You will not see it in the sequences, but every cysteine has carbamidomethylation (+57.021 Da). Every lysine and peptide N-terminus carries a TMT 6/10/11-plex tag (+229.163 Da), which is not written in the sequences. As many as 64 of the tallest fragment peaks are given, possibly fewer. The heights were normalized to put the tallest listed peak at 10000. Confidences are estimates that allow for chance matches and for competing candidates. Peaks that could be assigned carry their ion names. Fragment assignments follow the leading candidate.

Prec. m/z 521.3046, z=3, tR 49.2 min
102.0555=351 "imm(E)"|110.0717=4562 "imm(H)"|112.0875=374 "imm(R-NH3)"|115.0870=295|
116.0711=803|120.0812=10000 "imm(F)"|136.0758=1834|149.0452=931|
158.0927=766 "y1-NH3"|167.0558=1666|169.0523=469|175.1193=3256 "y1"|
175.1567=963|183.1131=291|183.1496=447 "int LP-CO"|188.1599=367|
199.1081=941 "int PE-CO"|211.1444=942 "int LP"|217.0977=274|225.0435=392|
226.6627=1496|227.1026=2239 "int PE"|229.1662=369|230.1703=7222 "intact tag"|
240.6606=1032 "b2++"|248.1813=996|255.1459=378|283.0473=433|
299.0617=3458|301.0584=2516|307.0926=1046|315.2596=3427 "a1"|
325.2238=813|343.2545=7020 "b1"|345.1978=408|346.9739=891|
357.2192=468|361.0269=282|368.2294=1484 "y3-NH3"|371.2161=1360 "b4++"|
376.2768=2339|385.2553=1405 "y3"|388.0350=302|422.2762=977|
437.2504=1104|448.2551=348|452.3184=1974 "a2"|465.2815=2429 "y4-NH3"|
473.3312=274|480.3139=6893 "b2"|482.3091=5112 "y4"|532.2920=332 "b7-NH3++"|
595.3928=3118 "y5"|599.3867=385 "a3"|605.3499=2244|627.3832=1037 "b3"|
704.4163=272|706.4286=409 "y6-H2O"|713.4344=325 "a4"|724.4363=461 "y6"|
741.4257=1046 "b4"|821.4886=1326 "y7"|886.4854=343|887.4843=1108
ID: IHFNPELPPLR [0.99]
Modified residues: only the fixed ones
Chemical formula: C71[13C]4H117N18[15N]O17
Matched intensity: 70%
Bond coverage: 9 of 10
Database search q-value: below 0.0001
Species: Danio rerio
Neutral mass: 1560.892 Da
Order not fixed by the main ion series: P9-L10

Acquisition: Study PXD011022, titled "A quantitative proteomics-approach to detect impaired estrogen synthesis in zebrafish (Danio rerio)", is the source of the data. Origin (species): Danio rerio. Experimental condition: material: testis; time: 21 days exposure. Cleaved with trypsin. Instrument for these spectra: Q Exactive.